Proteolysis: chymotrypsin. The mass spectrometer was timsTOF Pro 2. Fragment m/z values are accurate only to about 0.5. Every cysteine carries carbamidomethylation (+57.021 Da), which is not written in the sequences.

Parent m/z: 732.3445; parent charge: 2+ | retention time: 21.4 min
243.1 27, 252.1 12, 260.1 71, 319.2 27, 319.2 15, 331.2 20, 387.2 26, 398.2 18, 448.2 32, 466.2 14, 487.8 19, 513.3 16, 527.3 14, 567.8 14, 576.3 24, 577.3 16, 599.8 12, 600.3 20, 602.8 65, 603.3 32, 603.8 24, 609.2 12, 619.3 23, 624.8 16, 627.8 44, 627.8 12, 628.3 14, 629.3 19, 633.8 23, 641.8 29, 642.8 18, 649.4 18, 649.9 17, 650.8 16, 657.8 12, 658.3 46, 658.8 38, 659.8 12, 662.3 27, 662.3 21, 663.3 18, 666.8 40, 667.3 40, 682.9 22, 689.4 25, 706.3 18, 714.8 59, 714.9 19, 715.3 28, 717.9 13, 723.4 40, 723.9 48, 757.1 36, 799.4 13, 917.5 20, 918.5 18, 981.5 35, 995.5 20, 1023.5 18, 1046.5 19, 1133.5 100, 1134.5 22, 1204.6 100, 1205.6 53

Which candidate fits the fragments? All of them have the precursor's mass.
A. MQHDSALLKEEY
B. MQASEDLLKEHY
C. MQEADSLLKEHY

Candidate B.

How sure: 99%
Labelled peaks: 1133.5 y9 | 1204.6 y10 | 260.1 b2 | 602.8 y10^2 | 1205.6 y10 iso1 | 723.4 prec-H2O^2 | 666.8 y11^2 | 448.2 y3 | 243.1 b2-NH3 | 662.3 b6 | 319.2 y2 | 689.4 y5 | 576.3 y4 | 1134.5 y9 iso1 | 331.2 b3 | 917.5 y7 | 1046.5 y8